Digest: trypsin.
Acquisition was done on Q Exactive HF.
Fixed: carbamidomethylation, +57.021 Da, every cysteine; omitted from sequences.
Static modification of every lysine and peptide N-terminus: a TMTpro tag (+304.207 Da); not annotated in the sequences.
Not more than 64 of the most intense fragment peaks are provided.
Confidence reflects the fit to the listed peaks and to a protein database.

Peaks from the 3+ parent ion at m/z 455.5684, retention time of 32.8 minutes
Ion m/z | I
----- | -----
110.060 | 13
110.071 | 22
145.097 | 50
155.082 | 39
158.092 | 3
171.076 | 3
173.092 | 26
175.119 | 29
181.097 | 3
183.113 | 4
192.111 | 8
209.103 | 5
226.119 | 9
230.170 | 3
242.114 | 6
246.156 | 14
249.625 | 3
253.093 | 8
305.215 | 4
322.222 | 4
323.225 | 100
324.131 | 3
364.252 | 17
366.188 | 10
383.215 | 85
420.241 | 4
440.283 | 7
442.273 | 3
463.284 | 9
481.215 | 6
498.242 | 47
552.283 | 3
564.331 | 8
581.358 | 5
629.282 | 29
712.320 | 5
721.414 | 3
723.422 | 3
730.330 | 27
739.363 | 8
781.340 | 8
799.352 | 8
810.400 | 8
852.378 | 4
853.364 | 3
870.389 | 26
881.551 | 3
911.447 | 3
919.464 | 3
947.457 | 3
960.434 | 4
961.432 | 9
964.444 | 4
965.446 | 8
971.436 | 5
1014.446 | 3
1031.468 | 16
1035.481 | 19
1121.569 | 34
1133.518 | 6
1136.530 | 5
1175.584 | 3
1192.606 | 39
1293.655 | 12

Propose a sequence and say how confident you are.
* ATASTMDHAR - secure, 99%

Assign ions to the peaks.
{"y1": 175.119, "y2": 246.156, "y3": 383.215, "y3++": 192.111, "y4": 498.242, "y4++": 249.625, "y5": 629.282, "y6": 730.330, "y1-NH3": 158.092, "y3-NH3": 366.188, "y4-NH3": 481.215, "y6-H2O": 712.320, "y7-H2O": 799.352, "y8-H2O": 870.389, "y9-H2O": 971.436, "int DHA": 324.131, "imm H": 110.071, "whole tag": 305.215}

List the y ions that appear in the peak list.
y1, y2, y3, y4, y5 and y6.